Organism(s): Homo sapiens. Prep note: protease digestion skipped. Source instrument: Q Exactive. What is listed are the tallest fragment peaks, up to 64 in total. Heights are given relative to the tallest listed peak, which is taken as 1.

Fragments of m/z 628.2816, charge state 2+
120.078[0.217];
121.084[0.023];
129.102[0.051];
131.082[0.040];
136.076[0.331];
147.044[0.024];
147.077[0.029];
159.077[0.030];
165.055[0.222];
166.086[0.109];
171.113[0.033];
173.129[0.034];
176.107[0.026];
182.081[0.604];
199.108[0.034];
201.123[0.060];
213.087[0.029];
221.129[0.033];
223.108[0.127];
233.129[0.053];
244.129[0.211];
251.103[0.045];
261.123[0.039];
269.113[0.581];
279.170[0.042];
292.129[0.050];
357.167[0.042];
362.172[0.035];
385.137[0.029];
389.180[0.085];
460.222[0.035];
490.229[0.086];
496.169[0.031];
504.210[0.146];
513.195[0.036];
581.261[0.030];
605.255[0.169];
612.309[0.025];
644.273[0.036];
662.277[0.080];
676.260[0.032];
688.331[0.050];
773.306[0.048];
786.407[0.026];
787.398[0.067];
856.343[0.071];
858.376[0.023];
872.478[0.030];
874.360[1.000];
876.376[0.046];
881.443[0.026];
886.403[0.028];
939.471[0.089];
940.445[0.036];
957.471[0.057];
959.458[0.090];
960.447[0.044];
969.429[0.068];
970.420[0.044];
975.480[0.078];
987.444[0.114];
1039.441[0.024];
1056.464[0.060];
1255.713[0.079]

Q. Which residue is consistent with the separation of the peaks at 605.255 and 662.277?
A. Observed difference: 57.022. Matching residue: glycine (G). Residue mass: 57.021.

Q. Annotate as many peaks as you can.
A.
b8: 874.36
y1: 182.08
y2: 269.11
Imm-Y: 136.08
b5: 605.26
int. PYQD: 504.21
b9: 987.44
b4: 490.23
int. PYQ: 389.18
b6: 662.28
b8-H2O: 856.34
b9-H2O: 969.43
int. IS: 201.12
b10-H2O: 1056.46
int. PY-CO: 233.13
int. YQ: 292.13
y8-H2O: 876.38
y2-H2O: 251.10
b9-NH3: 970.42
int. PY: 261.12
b6-H2O: 644.27
b3: 362.17
int. IS-CO: 173.13
b2: 199.11
a2: 171.11
int. PD: 213.09
int. DGPD: 385.14
y9-H2O: 1039.44

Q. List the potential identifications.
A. TPYQDGPDISY
ID confidence: 0.99

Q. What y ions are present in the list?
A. y1 and y2.

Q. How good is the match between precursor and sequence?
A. The computed m/z is 628.2775; the error is therefore +6.5 ppm.